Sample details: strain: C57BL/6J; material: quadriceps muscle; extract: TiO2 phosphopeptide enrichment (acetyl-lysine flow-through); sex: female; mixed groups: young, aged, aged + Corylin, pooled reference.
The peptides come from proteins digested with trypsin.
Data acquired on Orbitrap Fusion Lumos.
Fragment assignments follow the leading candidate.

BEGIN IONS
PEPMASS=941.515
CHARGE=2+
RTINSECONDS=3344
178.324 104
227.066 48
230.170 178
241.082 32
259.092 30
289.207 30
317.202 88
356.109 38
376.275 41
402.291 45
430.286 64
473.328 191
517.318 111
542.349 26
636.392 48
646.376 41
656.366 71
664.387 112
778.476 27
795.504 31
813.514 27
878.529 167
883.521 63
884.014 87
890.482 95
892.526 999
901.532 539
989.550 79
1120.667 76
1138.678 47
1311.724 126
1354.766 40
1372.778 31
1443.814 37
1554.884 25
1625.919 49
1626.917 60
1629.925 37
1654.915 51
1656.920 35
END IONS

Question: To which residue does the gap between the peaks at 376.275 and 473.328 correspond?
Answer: Gap 97.053: proline (P), residue mass 97.053.

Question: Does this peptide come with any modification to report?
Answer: Yes. What should be reported: a TMT 6/10/11-plex tag on the N-terminus, phosphorylation on S10 and a TMT 6/10/11-plex tag on K12.

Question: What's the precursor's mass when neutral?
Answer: Using (m/z − 1.00728) × 2, the mass is 1881.015 Da.

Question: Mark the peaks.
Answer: {"y_1": 376.275, "y_2": 473.328, "b_1": 317.202, "b_2": 430.286, "b_3": 517.318, "b_4": 664.387, "b_6": 890.482, "b_7": 989.550, "y_3-H3PO4": 542.349, "y_5-H3PO4": 795.504, "y_8-H3PO4": 1120.667, "y_10-H3PO4": 1354.766, "b_4-H2O": 646.376, "b_10-H3PO4": 1311.724, "b_10-H3PO4^2": 656.366, "a_1": 289.207, "a_2": 402.291, "a_4": 636.392, "parent-H3PO4^2": 892.526, "cleaved tag": 230.170}

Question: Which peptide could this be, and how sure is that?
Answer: [TMT6plex]-SISFPEVPRS[Phospho]PK[TMT6plex]
Match confidence: 99%
Runners-up: n/a

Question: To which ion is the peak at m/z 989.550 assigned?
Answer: Peak at m/z 989.550, assigned b_7: the first 7 residues (SISFPEV), charge 1+.

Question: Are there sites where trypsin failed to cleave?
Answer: 1 altogether: after R9.